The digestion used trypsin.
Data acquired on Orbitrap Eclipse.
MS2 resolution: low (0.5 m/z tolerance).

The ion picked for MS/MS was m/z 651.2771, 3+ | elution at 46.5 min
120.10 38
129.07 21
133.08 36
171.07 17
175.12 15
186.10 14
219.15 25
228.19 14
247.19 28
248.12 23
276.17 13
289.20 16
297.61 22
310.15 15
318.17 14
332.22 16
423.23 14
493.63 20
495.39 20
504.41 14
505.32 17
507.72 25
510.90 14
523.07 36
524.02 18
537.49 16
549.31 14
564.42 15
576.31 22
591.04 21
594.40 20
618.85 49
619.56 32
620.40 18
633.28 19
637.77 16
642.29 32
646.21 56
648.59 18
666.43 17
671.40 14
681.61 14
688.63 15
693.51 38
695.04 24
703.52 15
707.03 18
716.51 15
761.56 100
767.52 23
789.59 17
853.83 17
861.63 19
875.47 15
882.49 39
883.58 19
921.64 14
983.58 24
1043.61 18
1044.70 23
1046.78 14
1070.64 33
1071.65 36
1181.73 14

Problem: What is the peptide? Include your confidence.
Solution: SC(cam)AGFAC(cam)QSTDTENLYK [firm]

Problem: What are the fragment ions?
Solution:
mz,ion
120.10,imm F
310.15,y2
423.23,y3
505.32,b5-H2O
537.49,y4
576.31,b6-H2O
591.04,y10-H2O 2+
594.40,b6
666.43,y5
767.52,y6
882.49,y7
883.58,y7 isotope
983.58,y8
1070.64,y9

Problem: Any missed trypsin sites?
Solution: No, none.

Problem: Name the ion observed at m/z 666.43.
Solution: m/z 666.43 = y5; the last 5 residues (ENLYK), charge 1+.